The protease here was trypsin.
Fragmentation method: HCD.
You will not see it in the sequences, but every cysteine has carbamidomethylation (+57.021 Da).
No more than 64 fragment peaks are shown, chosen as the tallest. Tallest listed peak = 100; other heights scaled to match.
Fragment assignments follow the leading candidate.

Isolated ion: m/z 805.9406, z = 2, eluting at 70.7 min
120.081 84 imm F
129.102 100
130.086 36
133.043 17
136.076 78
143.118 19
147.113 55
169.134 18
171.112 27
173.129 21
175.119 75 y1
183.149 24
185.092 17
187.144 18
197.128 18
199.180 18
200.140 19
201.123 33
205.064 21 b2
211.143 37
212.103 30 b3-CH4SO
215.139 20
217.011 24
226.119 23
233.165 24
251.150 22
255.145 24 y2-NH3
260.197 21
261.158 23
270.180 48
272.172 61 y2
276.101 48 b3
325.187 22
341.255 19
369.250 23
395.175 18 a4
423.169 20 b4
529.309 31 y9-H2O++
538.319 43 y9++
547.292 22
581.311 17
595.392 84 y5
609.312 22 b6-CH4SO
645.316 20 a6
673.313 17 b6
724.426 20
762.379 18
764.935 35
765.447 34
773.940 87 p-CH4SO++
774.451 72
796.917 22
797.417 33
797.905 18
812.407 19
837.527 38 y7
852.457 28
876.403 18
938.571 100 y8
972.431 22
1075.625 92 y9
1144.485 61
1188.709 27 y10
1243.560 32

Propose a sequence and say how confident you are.
GM(ox)AFLHTLEPLIPR
Conf.: very strong
Lower-ranked matches: -

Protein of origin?
Scaffold protein ILK (Ilk, O55222), residues 304 to 317.

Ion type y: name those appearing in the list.
y1, y2, y5, y7, y8, y9 and y10.